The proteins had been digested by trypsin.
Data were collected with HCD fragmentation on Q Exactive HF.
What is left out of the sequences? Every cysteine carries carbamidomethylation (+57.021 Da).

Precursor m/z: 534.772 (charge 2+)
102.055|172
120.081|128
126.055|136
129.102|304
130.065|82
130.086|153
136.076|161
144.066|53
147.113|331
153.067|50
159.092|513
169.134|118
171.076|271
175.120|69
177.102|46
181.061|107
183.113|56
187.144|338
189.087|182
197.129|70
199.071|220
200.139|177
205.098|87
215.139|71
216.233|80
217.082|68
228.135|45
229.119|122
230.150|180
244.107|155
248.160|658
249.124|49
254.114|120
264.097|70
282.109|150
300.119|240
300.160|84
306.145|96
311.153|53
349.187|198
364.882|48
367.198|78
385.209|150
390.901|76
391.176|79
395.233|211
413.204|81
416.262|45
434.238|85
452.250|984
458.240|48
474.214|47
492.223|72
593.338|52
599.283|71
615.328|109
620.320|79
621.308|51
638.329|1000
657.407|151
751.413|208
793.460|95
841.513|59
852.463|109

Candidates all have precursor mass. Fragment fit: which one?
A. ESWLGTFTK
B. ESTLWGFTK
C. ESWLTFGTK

Choose B, ESTLWGFTK. Series b and y, matched ions: 5 for A, 8 for B and 5 for C.

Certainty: almost certain
Ion assignments: a1 = 102.055; immonium F = 120.081; y1-H2O = 129.102; y1-NH3 = 130.086; y1 = 147.113; immonium W = 159.092; internal GF-CO = 177.102; internal TL-CO = 187.144; a2 = 189.087; internal TL-H2O = 197.129; b2-H2O = 199.071; internal GF = 205.098; internal TL = 215.139; b2 = 217.082; y2-H2O = 230.150; internal WG = 244.107; y2 = 248.160; internal FT = 249.124; b3-H2O = 300.119; internal GFT = 306.145; y5-NH3(2+) = 311.153; internal WGF = 391.176; y3 = 395.233; b4-H2O = 413.204; y4-H2O = 434.238; y4 = 452.250; internal TLWG = 458.240; internal WGFT = 492.223; b5-H2O = 599.283; y5-H2O = 620.320; y5-NH3 = 621.308; y5 = 638.329; y6 = 751.413; y7 = 852.463